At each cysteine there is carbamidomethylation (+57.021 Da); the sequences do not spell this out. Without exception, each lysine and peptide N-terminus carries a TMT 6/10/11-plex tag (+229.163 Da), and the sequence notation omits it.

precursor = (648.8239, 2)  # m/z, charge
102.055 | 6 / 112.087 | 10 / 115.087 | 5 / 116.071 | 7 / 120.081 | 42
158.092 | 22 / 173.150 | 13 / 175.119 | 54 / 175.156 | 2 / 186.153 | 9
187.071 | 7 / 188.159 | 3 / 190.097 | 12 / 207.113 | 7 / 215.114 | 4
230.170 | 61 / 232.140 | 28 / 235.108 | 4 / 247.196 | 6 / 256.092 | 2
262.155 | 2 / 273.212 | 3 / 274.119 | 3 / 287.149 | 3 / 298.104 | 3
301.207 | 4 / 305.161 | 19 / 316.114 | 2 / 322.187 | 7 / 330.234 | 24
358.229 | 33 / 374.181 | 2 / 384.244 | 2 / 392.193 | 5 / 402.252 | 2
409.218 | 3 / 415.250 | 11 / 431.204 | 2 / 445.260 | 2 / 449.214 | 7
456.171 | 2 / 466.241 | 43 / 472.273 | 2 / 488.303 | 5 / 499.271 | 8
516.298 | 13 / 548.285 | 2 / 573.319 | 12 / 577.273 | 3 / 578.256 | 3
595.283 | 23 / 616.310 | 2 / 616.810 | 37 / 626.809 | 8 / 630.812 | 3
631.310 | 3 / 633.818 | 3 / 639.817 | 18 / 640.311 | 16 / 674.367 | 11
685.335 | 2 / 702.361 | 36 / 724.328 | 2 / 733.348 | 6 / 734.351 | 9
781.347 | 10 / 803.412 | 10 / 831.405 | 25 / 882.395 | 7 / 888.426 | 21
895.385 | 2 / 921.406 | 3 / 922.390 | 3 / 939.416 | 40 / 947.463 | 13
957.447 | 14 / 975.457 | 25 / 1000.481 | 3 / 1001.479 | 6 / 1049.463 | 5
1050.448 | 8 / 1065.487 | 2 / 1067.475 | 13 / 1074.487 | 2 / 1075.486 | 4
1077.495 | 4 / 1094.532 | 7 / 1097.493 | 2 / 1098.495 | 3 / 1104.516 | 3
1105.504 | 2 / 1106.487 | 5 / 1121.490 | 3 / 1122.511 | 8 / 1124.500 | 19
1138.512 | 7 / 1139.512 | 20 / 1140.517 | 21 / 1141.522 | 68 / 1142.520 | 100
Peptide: QGTGEEGSFR
Confidence: 0.99
Modified residues: only the fixed ones
Molecular formula: C51[13C]4H86N15[15N]O20
Calculated mass: 1295.6309 Da
Mass error: +1.8 ppm
Intensity explained: 58%
Backbone bonds with an ion: 9 of 9
Protein: Poly [ADP-ribose] polymerase (Parp3, A0A8I5ZLL0)
Location: 19-28
Precursor neutral mass: 1295.633 Da
Assignments: 102.055 = immonium E | 112.087 = immonium R-NH3 | 120.081 = immonium F | 158.092 = y1-NH3 | 175.119 = y1 | 187.071 = GE internal | 207.113 = SF-CO internal | 230.170 = whole tag | 235.108 = SF internal | 298.104 = GEE-H2O internal | 305.161 = y2-NH3 | 316.114 = GEE internal | 322.187 = y2 | 330.234 = a1 | 358.229 = b1 | 392.193 = y3-NH3 | 409.218 = y3 | 415.250 = b2 | 449.214 = y4-NH3 | 466.241 = y4 | 488.303 = a3 | 499.271 = b3-NH3 | 516.298 = b3 | 573.319 = b4 | 577.273 = y5-H2O | 578.256 = y5-NH3 | 595.283 = y5 | 639.817 = prec-H2O++ | 640.311 = prec-NH3++ | 674.367 = a5 | 685.335 = b5-NH3 | 702.361 = b5 | 724.328 = y6 | 781.347 = y7 | 803.412 = a6 | 831.405 = b6 | 882.395 = y8 | 888.426 = b7 | 921.406 = y9-H2O | 922.390 = y9-NH3 | 939.416 = y9 | 947.463 = a8 | 957.447 = b8-H2O | 975.457 = b8 | 1104.516 = b9-H2O | 1105.504 = b9-NH3

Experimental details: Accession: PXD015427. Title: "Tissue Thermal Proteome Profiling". Organism: Rattus norvegicus. For digestion, trypsin was used. Fragmentation was carried out by HCD, with Q Exactive as the instrument.